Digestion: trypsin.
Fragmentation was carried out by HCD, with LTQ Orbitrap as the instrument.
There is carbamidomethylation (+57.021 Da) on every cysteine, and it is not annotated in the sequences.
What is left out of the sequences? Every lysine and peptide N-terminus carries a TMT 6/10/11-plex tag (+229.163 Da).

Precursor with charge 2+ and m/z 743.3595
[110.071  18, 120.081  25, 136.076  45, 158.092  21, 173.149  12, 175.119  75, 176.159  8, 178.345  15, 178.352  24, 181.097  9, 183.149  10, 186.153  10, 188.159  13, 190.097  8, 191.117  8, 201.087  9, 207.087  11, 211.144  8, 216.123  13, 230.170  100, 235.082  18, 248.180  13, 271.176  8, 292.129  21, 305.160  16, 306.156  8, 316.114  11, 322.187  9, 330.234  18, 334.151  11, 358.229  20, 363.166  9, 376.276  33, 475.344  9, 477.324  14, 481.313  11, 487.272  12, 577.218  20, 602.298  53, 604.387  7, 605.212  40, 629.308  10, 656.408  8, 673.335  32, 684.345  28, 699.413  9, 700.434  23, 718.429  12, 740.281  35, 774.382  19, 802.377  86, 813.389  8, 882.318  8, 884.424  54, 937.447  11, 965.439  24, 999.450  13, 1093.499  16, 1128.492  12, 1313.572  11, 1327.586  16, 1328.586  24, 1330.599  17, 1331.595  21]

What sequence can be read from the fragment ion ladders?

Since the precursor at m/z 743.3595 has charge 2+, its neutral mass is 1484.704 Da.

y series, C-terminal end first, starting from the mass of water plus a proton (19.018):
y1 175.119: +156.101 = R
y2 322.187: +147.068 = F
y? 684.345: +362.158 = an open gap
y? 813.389: +129.044 = E
y? 884.424: +71.035 = A
y? 999.450: +115.026 = D
y? 1128.492: +129.042 = E
MH+ minus the last y ion: 357.22 = Q with the terminal +229.16

The b-ion series, read from the N-terminus, with a start of 1.007 (one proton):
b1 358.229: +357.222 = Q with the terminal +229.16
b2 487.272: +129.043 = E
b3 602.298: +115.026 = D
b4 673.335: +71.037 = A
b5 802.377: +129.042 = E
b6 965.439: +163.062 = Y
b7 1093.499: +128.060 = Q
MH+ minus water minus the last b ion: 374.20 = an open gap

Given the precursor mass, the b ion at 1093.499 and the y ion at 322.187 break bonds that are 71.03 apart: A

So the match is QEDAEYQAFR, and its mass works out to 1484.710 Da.

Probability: 99%
Assigned peaks:
120.081,imm. F
136.076,imm. Y
158.092,y1-17
175.119,y1
201.087,int. AE
230.170,cleaved tag
292.129,int. YQ
305.160,y2-17
316.114,int. EDA
322.187,y2
330.234,a1
358.229,b1
363.166,int. YQA
487.272,b2
602.298,b3
673.335,b4
684.345,y5
774.382,a5
802.377,b5
813.389,y6
884.424,y7
937.447,a6
965.439,b6
999.450,y8
1093.499,b7
1128.492,y9